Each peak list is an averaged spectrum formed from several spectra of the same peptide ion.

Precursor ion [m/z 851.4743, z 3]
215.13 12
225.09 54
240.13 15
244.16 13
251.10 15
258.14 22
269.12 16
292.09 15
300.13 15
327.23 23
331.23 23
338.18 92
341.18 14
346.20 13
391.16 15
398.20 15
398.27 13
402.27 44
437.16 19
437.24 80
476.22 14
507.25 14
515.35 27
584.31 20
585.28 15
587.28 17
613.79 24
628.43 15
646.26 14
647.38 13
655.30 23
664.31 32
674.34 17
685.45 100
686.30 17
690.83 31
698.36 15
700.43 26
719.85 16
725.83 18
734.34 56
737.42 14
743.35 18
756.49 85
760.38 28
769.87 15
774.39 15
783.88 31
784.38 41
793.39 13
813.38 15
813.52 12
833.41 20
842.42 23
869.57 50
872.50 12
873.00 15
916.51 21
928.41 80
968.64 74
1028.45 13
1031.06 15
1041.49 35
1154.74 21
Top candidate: SHLVFNDDIQGTASVVLAGLLAALK (confident)
Modifications: none
Elemental formula: C115H190N30O35
Theoretical neutral mass: 2551.4010 Da
Intensity explained: 69%
Cleavages seen: 21 of 24
Protein's organism: Zea mays
Peak annotations:
215.13 12 ?
225.09 54 b2
240.13 15 int. ASV-H2O
244.16 13 ?
251.10 15 ?
258.14 22 int. ASV
269.12 16 ?
292.09 15 ?
300.13 15 ?
327.23 23 ?
331.23 23 y3
338.18 92 b3
341.18 14 ?
346.20 13 ?
391.16 15 ?
398.20 15 ?
398.27 13 ?
402.27 44 y4
437.16 19 ?
437.24 80 b4
476.22 14 ?
507.25 14 ?
515.35 27 y5
584.31 20 b5
585.28 15 b10++
587.28 17 ?
613.79 24 b11++
628.43 15 y6
646.26 14 ?
647.38 13 ?
655.30 23 b12-H2O++
664.31 32 b12++
674.34 17 ?
685.45 100 y7
686.30 17 ?
690.83 31 b13-H2O++
698.36 15 b6
700.43 26 ?
719.85 16 ?
725.83 18 ?
734.34 56 b14-H2O++
737.42 14 ?
743.35 18 b14++
756.49 85 y8
760.38 28 ?
769.87 15 ?
774.39 15 ?
783.88 31 b15-H2O++
784.38 41 b15-NH3++
793.39 13 ?
813.38 15 b7
813.52 12 ?
833.41 20 b16-H2O++
842.42 23 b16++
869.57 50 y9
872.50 12 ?
873.00 15 ?
916.51 21 ?
928.41 80 b8
968.64 74 y10
1028.45 13 ?
1031.06 15 ?
1041.49 35 b9
1154.74 21 y12

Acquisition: This sample is of Zea mays origin. The fragmentation method was CID.